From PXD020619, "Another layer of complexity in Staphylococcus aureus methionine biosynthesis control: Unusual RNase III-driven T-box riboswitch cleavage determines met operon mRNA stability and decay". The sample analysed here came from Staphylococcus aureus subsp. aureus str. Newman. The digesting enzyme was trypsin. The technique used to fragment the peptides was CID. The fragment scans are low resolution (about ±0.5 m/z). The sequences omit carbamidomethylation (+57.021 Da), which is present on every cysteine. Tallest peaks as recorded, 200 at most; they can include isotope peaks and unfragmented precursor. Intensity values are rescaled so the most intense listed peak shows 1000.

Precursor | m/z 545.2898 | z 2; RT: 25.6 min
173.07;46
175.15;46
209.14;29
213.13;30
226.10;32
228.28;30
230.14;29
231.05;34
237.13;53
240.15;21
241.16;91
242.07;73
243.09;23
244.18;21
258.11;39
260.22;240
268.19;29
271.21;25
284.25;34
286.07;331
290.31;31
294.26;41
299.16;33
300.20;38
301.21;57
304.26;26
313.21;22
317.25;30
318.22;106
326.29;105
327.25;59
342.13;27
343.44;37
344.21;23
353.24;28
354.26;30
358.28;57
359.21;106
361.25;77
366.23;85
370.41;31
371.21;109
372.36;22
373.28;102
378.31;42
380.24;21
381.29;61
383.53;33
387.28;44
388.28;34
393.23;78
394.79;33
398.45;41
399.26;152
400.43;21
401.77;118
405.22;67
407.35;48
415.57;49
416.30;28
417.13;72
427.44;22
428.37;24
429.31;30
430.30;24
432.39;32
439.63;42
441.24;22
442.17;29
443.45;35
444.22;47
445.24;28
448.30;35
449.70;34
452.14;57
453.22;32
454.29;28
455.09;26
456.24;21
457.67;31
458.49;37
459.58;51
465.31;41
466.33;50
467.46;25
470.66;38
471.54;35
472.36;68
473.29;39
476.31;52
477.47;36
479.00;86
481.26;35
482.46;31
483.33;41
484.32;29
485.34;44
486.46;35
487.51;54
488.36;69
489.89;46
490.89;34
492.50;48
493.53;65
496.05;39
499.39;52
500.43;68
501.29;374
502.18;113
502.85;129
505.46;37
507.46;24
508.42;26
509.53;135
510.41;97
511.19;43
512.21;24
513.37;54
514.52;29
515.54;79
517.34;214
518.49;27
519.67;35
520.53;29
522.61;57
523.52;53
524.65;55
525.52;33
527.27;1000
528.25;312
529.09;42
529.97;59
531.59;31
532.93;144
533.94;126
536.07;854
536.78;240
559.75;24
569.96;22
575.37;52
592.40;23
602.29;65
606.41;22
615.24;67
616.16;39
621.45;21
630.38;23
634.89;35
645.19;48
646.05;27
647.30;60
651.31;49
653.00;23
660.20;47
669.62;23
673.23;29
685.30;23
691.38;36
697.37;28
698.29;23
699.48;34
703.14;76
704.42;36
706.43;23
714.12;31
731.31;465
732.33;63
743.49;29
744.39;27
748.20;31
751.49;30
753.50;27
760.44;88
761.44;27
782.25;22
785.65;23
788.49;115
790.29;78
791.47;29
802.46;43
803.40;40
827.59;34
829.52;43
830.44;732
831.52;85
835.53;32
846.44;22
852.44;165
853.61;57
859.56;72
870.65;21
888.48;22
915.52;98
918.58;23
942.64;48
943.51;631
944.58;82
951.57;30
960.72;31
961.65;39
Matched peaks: parent-H2O++ 536.07 | b7+ 830.44 | b8+ 943.51 | b6+ or y6+ 731.31 | y2+ 260.22 | b3+ or y3+ 359.21 | a8+ 915.52 | y6++ or b6++ 366.23 | b7+ iso1 831.52 | b8+ iso1 944.58 | a2+ 175.15
Candidate sequences:
  AMRENEVIK (firm, 98%)
Modifications: none
Precursor error: +0.2 ppm
Share of listed intensity explained: 24%
Cleavages seen: 2 of 8
Order not fixed by the main ion series: A1-V7